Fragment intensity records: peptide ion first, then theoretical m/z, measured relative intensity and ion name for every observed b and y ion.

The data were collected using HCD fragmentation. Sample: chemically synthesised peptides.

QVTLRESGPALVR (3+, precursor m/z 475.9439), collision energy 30
175.119, Intensität 0.110 y(1)
228.134, Intensität 0.020 b(2)
274.187, Intensität 0.050 y(2)
278.184, Intensität 0.180 y(5) 2+
306.695, Intensität 0.020 y(6) 2+
387.271, Intensität 0.120 y(3)
458.309, Intensität 0.170 y(4)
492.783, Intensität 0.130 y(9) 2+
549.325, Intensität 0.150 y(10) 2+
555.361, Intensität 0.140 y(5)
599.849, Intensität 1.000 y(11) 2+
612.383, Intensität 0.070 y(6)
649.383, Intensität 0.110 y(12) 2+
699.415, Intensität 0.040 y(7)
828.457, Intensität 0.020 y(8)

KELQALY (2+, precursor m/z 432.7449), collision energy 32
182.081, Intensität 1.000 y(1)
250.147, Intensität 0.100 b(4) 2+
258.145, Intensität 0.090 b(2)
285.666, Intensität 0.020 b(5) 2+
295.165, Intensität 0.100 y(2)
371.229, Intensität 0.140 b(3)
499.287, Intensität 0.230 b(4)
570.325, Intensität 0.640 b(5)
683.409, Intensität 0.150 b(6)

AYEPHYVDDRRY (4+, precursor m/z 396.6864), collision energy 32
182.081, Intensität 0.020 y(1)
247.645, Intensität 0.220 y(3) 2+
305.159, Intensität 1.000 y(4) 2+
338.182, Intensität 0.040 y(2)
362.672, Intensität 0.020 y(5) 2+
375.181, Intensität 0.250 y(8) 3+
407.532, Intensität 0.150 y(9) 3+
412.206, Intensität 0.220 y(6) 2+
493.738, Intensität 0.550 y(7) 2+
494.283, Intensität 0.040 y(3)
562.268, Intensität 0.490 y(8) 2+
609.310, Intensität 0.030 y(4)
610.794, Intensität 0.610 y(9) 2+
675.315, Intensität 0.020 y(10) 2+

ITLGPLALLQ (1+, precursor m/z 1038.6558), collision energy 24
260.160, Intensität 0.010 y(2)
373.245, Intensität 0.020 y(3)
385.245, Intensität 0.020 b(4)
444.282, Intensität 0.030 y(4)
482.297, Intensität 0.060 b(5)
595.381, Intensität 0.160 b(6)
654.419, Intensität 0.250 y(6)
666.419, Intensität 0.780 b(7)
711.440, Intensität 0.350 y(7)
779.503, Intensität 1.000 b(8)
824.524, Intensität 0.190 y(8)
892.587, Intensität 0.600 b(9)
925.572, Intensität 0.020 y(9)

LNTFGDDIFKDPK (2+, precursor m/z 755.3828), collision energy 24
147.113, Intensität 0.040 y(1)
228.134, Intensität 0.090 b(2)
244.166, Intensität 1.000 y(2)
329.182, Intensität 0.080 b(3)
359.193, Intensität 0.030 y(3)
487.287, Intensität 0.020 y(4)
517.761, Intensität 0.010 y(9) 2+
591.295, Intensität 0.010 y(10) 2+
634.356, Intensität 0.020 y(5)
641.819, Intensität 0.130 y(11) 2+
648.299, Intensität 0.010 b(6)
698.841, Intensität 0.080 y(12) 2+
747.440, Intensität 0.030 y(6)
763.326, Intensität 0.020 b(7)
862.467, Intensität 0.040 y(7)
876.410, Intensität 0.010 b(8)
977.494, Intensität 0.030 y(8)
1034.515, Intensität 0.160 y(9)
1151.573, Intensität 0.020 b(10)
1181.584, Intensität 0.090 y(10)
1266.600, Intensität 0.650 b(11)
1282.631, Intensität 0.080 y(11)

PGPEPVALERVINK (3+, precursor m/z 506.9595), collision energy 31
147.113, Intensität 0.160 y(1)
155.081, Intensität 0.300 b(2)
252.134, Intensität 0.020 b(3)
261.156, Intensität 0.130 y(2)
315.208, Intensität 0.020 y(5) 2+
374.240, Intensität 0.020 y(3)
381.177, Intensität 0.200 b(4)
436.272, Intensität 0.020 y(7) 2+
471.790, Intensität 0.060 y(8) 2+
473.308, Intensität 0.010 y(4)
478.230, Intensität 0.050 b(5)
521.324, Intensität 0.030 y(9) 2+
523.785, Intensität 0.030 b(10) 2+
569.851, Intensität 1.000 y(10) 2+
573.319, Intensität 0.070 b(11) 2+
577.298, Intensität 0.050 b(6)
629.409, Intensität 0.030 y(5)
629.861, Intensität 0.070 b(12) 2+
634.372, Intensität 0.080 y(11) 2+
648.335, Intensität 0.070 b(7)
682.898, Intensität 0.290 y(12) 2+
686.883, Intensität 0.080 b(13) 2+
711.409, Intensität 0.610 y(13) 2+
758.452, Intensität 0.070 y(6)
871.536, Intensität 0.070 y(7)
942.573, Intensität 0.120 y(8)
1041.641, Intensität 0.020 y(9)
1138.694, Intensität 0.120 y(10)
1267.737, Intensität 0.010 y(11)

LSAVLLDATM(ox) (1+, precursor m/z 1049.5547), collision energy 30
166.053, Intensität 0.270 y(1)
201.123, Intensität 0.050 b(2)
267.101, Intensität 0.590 y(2)
272.160, Intensität 0.300 b(3)
338.138, Intensität 0.170 y(3)
371.229, Intensität 1.000 b(4)
453.165, Intensität 0.180 y(4)
484.313, Intensität 0.670 b(5)
566.249, Intensität 0.170 y(5)
597.397, Intensität 0.120 b(6)
679.333, Intensität 0.150 y(6)
712.424, Intensität 0.110 b(7)
783.461, Intensität 0.080 b(8)

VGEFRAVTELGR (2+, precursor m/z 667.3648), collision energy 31
157.097, Intensität 0.070 b(2)
175.119, Intensität 0.150 y(1)
232.140, Intensität 0.050 y(2)
286.140, Intensität 0.110 b(3)
345.224, Intensität 0.330 y(3)
474.267, Intensität 0.060 y(4)
524.799, Intensität 1.000 y(9) 2+
575.315, Intensität 0.120 y(5)
589.309, Intensität 0.100 b(5)
660.346, Intensität 0.050 b(6)
674.383, Intensität 0.120 y(6)
745.420, Intensität 0.280 y(7)
759.415, Intensität 0.040 b(7)
989.505, Intensität 0.370 b(9)
1102.589, Intensität 0.100 b(10)
1159.611, Intensität 0.130 b(11)
1177.632, Intensität 0.090 y(10)

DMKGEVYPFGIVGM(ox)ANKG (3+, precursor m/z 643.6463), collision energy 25
204.134, Intensität 0.060 y(2)
318.177, Intensität 0.060 y(3)
346.673, Intensität 0.240 y(7) 2+
375.170, Intensität 0.020 b(3)
389.214, Intensität 0.050 y(4)
403.215, Intensität 0.060 y(8) 2+
412.186, Intensität 0.100 b(7) 2+
431.726, Intensität 0.070 y(9) 2+
460.713, Intensität 0.380 b(8) 2+
534.247, Intensität 0.070 b(9) 2+
536.250, Intensität 0.090 y(5)
553.787, Intensität 0.970 y(11) 2+
561.234, Intensität 0.030 b(5)
562.758, Intensität 0.440 b(10) 2+
593.271, Intensität 0.920 y(6)
619.300, Intensität 0.270 b(11) 2+
635.318, Intensität 0.160 y(12) 2+
660.302, Intensität 0.410 b(6)
668.834, Intensität 0.120 b(12) 2+
692.340, Intensität 0.720 y(7)
697.345, Intensität 0.030 b(13) 2+
805.424, Intensität 0.130 y(8)
823.365, Intensität 1.000 b(7)
841.932, Intensität 0.030 y(16) 2+
862.445, Intensität 0.540 y(9)
1009.514, Intensität 0.160 y(10)
1067.487, Intensität 0.110 b(9)
1106.566, Intensität 0.130 y(11)
1124.508, Intensität 0.390 b(10)
1237.592, Intensität 0.140 b(11)

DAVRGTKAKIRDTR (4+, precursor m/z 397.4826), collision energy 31
175.119, Intensität 0.080 y(1)
187.071, Intensität 0.080 b(2)
276.167, Intensität 1.000 y(2)
286.140, Intensität 0.010 b(3)
287.175, Intensität 0.040 y(7) 3+
329.873, Intensität 0.040 y(8) 3+
330.693, Intensität 0.050 y(5) 2+
363.556, Intensität 0.010 y(9) 3+
382.563, Intensität 0.020 y(10) 3+
391.194, Intensität 0.030 y(3)
394.741, Intensität 0.170 y(6) 2+
399.579, Intensität 0.010 b(11) 3+
400.225, Intensität 0.030 b(8) 2+
430.259, Intensität 0.470 y(7) 2+
434.597, Intensität 0.130 y(11) 3+
437.921, Intensität 0.090 b(12) 3+
442.241, Intensität 0.030 b(4)
467.620, Intensität 0.940 y(12) 3+
491.299, Intensität 0.430 y(13) 3+
494.307, Intensität 0.100 y(8) 2+
544.830, Intensität 0.020 y(9) 2+
573.341, Intensität 0.070 y(10) 2+
598.865, Intensität 0.120 b(11) 2+
600.310, Intensität 0.060 b(6)
656.378, Intensität 0.020 b(12) 2+
728.405, Intensität 0.030 b(7)

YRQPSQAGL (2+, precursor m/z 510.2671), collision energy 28
132.102, Intensität 0.490 y(1)
189.123, Intensität 0.940 y(2)
260.160, Intensität 0.300 y(3)
316.661, Intensität 0.050 b(5) 2+
320.172, Intensität 0.150 b(2)
380.690, Intensität 0.230 b(6) 2+
388.219, Intensität 0.040 y(4)
416.209, Intensität 0.370 b(7) 2+
444.720, Intensität 0.320 b(8) 2+
448.230, Intensität 0.350 b(3)
475.251, Intensität 0.030 y(5)
545.283, Intensität 0.030 b(4)
572.304, Intensität 0.160 y(6)
632.315, Intensität 0.260 b(5)
700.362, Intensität 0.040 y(7)
760.374, Intensität 1.000 b(6)
831.411, Intensität 0.940 b(7)
856.464, Intensität 0.040 y(8)
888.432, Intensität 0.570 b(8)

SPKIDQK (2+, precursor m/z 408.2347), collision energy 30
147.113, Intensität 0.350 y(1)
185.092, Intensität 0.330 b(2)
275.171, Intensität 0.610 y(2)
313.187, Intensität 0.270 b(3)
316.192, Intensität 0.200 y(5) 2+
364.719, Intensität 0.700 y(6) 2+
390.198, Intensität 0.170 y(3)
426.271, Intensität 0.250 b(4)
503.282, Intensität 0.430 y(4)
541.298, Intensität 1.000 b(5)
631.377, Intensität 0.480 y(5)
669.357, Intensität 0.100 b(6)
728.430, Intensität 0.080 y(6)

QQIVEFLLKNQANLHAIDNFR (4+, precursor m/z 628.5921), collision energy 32
175.119, Intensität 0.106 y(1)
257.124, Intensität 0.170 b(2)
322.187, Intensität 0.064 y(2)
370.208, Intensität 0.043 b(3)
436.230, Intensität 0.383 y(3)
436.722, Intensität 0.447 y(7) 2+
493.264, Intensität 0.043 y(8) 2+
514.271, Intensität 0.213 y(13) 3+
550.286, Intensität 0.064 y(9) 2+
551.257, Intensität 0.255 y(4)
551.966, Intensität 0.128 y(14) 3+
585.804, Intensität 0.128 y(10) 2+
589.660, Intensität 0.234 y(15) 3+
638.683, Intensität 0.532 y(16) 3+
649.834, Intensität 0.085 y(11) 2+
664.341, Intensität 0.511 y(5)
681.697, Intensität 0.830 y(17) 3+
706.855, Intensität 0.787 y(12) 2+
714.720, Intensität 0.830 y(18) 3+
735.378, Intensität 1.000 y(6)
745.388, Intensität 0.064 b(6)
752.415, Intensität 0.426 y(19) 3+
770.903, Intensität 0.638 y(13) 2+
827.445, Intensität 0.426 y(14) 2+
858.472, Intensität 0.043 b(7)
872.437, Intensität 0.404 y(7)
883.987, Intensität 0.170 y(15) 2+
957.521, Intensität 0.128 y(16) 2+
985.521, Intensität 0.064 y(8)
1022.042, Intensität 0.085 y(17) 2+
1071.576, Intensität 0.021 y(18) 2+
1099.564, Intensität 0.064 y(9)
1170.601, Intensität 0.043 y(10)